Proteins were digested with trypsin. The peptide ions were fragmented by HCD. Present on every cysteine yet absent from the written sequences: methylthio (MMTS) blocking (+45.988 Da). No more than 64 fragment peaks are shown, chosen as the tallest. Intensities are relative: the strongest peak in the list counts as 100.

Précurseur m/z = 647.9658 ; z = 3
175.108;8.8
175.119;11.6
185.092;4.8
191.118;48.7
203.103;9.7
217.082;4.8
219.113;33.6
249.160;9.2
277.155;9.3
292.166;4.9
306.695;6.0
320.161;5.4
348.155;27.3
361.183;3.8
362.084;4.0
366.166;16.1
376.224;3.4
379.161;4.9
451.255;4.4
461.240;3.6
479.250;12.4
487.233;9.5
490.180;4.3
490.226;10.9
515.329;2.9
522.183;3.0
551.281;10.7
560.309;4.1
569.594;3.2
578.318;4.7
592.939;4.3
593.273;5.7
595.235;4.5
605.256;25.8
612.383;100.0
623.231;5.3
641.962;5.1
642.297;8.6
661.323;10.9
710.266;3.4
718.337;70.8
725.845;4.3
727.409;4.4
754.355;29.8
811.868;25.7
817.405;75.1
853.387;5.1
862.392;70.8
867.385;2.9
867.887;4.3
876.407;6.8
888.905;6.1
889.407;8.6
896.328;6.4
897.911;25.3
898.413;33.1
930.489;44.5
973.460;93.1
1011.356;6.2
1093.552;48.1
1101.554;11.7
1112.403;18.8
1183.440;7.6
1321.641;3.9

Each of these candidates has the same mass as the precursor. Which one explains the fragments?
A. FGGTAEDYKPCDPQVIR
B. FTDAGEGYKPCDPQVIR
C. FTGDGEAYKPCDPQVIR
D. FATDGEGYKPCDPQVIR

D

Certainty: 99%
Fragment annotation:
y1: 175.119
a2: 191.118
internal TD: 217.082
b2: 219.113
a3: 292.166
y5^2+: 306.695
b3: 320.161
internal PCD: 362.084
y8^2+: 487.233
internal KPCD: 490.180
y4: 515.329
y9^2+: 551.281
y5: 612.383
precursor-H2O^3+: 641.962
precursor-NH3^3+: 642.297
y11^2+: 661.323
y12^2+: 725.845
y6: 727.409
y13^2+: 754.355
y14^2+: 811.868
y15-H2O^2+: 853.387
y15^2+: 862.392
y7: 876.407
y16-H2O^2+: 888.905
y16-H2O^2+ iso1: 889.407
y16^2+: 897.911
y16^2+ iso1: 898.413
y8: 973.460
y9: 1101.554
y11: 1321.641